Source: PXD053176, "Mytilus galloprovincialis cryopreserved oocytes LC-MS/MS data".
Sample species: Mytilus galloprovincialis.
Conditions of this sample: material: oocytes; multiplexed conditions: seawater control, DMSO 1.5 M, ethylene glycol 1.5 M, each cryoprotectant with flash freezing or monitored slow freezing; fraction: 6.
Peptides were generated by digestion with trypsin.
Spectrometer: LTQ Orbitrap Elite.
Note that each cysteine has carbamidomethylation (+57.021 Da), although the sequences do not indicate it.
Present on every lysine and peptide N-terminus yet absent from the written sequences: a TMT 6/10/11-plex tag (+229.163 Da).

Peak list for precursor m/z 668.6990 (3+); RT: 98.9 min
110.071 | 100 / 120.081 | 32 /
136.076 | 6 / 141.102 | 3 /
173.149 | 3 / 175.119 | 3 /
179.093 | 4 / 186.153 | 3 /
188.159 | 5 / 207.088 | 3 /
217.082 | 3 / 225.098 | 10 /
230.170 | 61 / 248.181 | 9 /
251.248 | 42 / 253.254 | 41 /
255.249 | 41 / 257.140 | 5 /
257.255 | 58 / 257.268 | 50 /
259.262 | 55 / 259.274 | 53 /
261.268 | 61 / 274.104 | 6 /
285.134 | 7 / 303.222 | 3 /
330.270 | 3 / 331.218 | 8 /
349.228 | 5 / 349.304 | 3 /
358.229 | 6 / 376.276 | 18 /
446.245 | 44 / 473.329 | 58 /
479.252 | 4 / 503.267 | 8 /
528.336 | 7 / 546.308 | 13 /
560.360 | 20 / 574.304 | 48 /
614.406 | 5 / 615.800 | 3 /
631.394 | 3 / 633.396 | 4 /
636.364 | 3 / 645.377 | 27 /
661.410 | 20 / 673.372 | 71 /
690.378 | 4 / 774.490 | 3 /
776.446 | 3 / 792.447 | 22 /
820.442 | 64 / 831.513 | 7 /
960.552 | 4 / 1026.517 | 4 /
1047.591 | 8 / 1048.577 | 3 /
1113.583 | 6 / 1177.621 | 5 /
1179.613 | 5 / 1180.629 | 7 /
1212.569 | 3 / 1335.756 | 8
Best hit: TN[Deamidated]GAVFHSEGLTSPK - 99%
Mods: deamidation on N2
Molecular formula: C83[13C]8H144N20[15N]2O28
Calculated mass: 2003.0730 Da
Bond coverage: 14 of 14
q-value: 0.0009
Protein's organism: Mytilus galloprovincialis
Labelled peaks:
- imm(H), 110.071
- imm(F), 120.081
- HS-H2O internal, 207.088
- SE internal, 217.082
- HS internal, 225.098
- cleaved tag, 230.170
- FH-CO internal, 257.140
- SEG internal, 274.104
- FH internal, 285.134
- a1, 303.222
- b1, 331.218
- y1, 376.276
- b2, 446.245
- y2, 473.329
- b7²⁺, 479.252
- b3, 503.267
- a4, 546.308
- y3, 560.360
- b4, 574.304
- b10²⁺, 615.800
- a5, 645.377
- y4, 661.410
- b5, 673.372
- y5, 774.490
- a6, 792.447
- b6, 820.442
- y6, 831.513
- y7, 960.552
- b8-H2O, 1026.517
- y8, 1047.591